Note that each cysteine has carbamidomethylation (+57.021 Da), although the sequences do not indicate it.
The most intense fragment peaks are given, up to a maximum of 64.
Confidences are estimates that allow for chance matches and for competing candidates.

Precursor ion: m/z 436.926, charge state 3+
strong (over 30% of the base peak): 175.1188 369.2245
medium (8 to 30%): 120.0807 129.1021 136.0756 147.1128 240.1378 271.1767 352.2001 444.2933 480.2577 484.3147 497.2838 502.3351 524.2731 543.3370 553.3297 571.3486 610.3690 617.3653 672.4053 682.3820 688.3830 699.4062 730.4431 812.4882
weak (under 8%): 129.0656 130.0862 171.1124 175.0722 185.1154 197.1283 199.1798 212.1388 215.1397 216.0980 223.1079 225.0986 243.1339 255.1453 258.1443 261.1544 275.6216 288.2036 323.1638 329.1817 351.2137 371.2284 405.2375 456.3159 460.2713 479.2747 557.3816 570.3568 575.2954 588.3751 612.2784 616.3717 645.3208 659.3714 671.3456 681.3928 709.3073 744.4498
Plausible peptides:
1. KLEISQLQPPR, 0.99
Formula: C58H101N17O17 | Monoisotopic mass: 1307.7561 Da | Cleavages seen: 7 of 10 | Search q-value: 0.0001 | Order not fixed by the main ion series: K1-E3
Identified fragments: 175.1188 -> y1 | 369.2245 -> y3 | 185.1154 -> y3^2 | 497.2838 -> y4 | 610.3690 -> y5 | 371.2284 -> b3 | 484.3147 -> b4 | 571.3486 -> b5 | 699.4062 -> b6 | 812.4882 -> b7 | 255.1453 -> y2-NH3 | 351.2137 -> y3-H2O | 352.2001 -> y3-NH3 | 479.2747 -> y4-H2O | 480.2577 -> y4-NH3 | 553.3297 -> b5-H2O | 681.3928 -> b6-H2O | 682.3820 -> b6-NH3 | 456.3159 -> a4 | 215.1397 -> int LE-CO | 216.0980 -> int SQ | 243.1339 -> int LE | 329.1817 -> int ISQ

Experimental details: The study traces how sperm conjugation evolved across arthropods and uses comparative proteomics of spermatostyles (sperm conjugate structures) from true bugs to test for molecular convergence with beetles. Spermatostyles pooled from several males were prepared in two replicate samples per species, each split into four gel slices. Proteolysis was carried out with trypsin. Run on Orbitrap Fusion Lumos.